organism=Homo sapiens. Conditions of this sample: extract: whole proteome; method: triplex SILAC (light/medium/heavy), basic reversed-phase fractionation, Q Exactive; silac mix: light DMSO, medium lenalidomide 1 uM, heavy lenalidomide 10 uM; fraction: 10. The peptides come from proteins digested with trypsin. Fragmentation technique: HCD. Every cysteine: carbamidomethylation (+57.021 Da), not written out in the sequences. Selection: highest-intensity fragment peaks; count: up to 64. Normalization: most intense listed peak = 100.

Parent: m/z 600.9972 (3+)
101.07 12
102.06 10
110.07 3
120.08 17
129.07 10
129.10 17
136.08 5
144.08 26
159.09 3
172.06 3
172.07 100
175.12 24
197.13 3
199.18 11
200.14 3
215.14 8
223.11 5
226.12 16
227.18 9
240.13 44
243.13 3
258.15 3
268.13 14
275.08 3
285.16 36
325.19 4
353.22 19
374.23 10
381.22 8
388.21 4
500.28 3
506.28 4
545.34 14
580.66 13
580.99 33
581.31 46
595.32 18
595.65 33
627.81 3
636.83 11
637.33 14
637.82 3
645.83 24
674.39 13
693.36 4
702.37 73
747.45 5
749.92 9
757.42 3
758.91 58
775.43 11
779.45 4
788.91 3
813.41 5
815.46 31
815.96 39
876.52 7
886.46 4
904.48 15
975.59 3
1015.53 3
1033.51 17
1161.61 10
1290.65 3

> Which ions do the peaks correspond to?
  101.07 imm(Q)
  102.06 imm(E)
  144.08 a1
  172.07 b1
  175.12 y1
  199.18 internal-II-28
  200.14 y3-17^2+
  215.14 internal-LE-28
  227.18 internal-II
  240.13 internal-EK-18
  243.13 internal-LE
  258.15 internal-EK
  268.13 b2-17
  285.16 b2
  381.22 b3-17
  388.21 y6^2+
  506.28 y12^3+
  545.34 y4
  581.31 y9^2+
  595.32 precursor-17^3+
  595.65 precursor-17^3+ isotope
  636.83 y10-18^2+
  637.33 y10-17^2+
  645.83 y10^2+
  674.39 y5
  693.36 y11-18^2+
  702.37 y11^2+
  749.92 y12-18^2+
  757.42 y6-18
  758.91 y12^2+
  775.43 y6
  815.46 y13^2+
  815.96 y13^2+ isotope
  886.46 y7-18
  904.48 y7
  1033.51 y8
  1161.61 y9
  1290.65 y10

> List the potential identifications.
(carb)-QIILEKEETEELKR [99%]